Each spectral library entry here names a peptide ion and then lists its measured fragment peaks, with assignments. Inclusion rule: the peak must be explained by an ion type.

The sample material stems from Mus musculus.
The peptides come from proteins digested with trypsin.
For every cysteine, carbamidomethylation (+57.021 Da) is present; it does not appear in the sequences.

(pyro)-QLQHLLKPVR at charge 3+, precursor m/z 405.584
101.071	10 imm. Q
110.072	24 imm. H
158.092	4 y1-NH3
175.119	42 y1
186.124	23 y3 2+
197.128	28 a2
223.156	7 int HL-CO
225.123	6 b2
242.185	3 int LK
250.171	4 y4 2+
251.149	8 int HL
274.187	10 y2
353.178	3 b3
353.226	4 y3-H2O
354.215	6 y3-NH3
363.256	6 y6 2+
371.240	100 y3
399.908	6 precursor-NH3 3+
431.784	20 y7 2+
462.245	14 a4
473.211	5 b4-NH3
487.302	12 y8-NH3 2+
490.240	42 b4
499.335	19 y4
575.330	12 a5
586.298	6 b5-NH3
603.323	35 b5
612.418	15 y5
716.408	11 b6
725.503	9 y6
Certainty: high, 99%

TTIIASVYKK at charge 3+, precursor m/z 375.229
129.102	100 y1-H2O
130.086	76 y1-NH3
136.076	55 imm. Y
147.113	44 y1
203.102	16 b2
275.208	16 y2
438.272	24 y3
624.371	26 y5
695.407	61 y6
808.492	31 y7
Certainty: high, 99%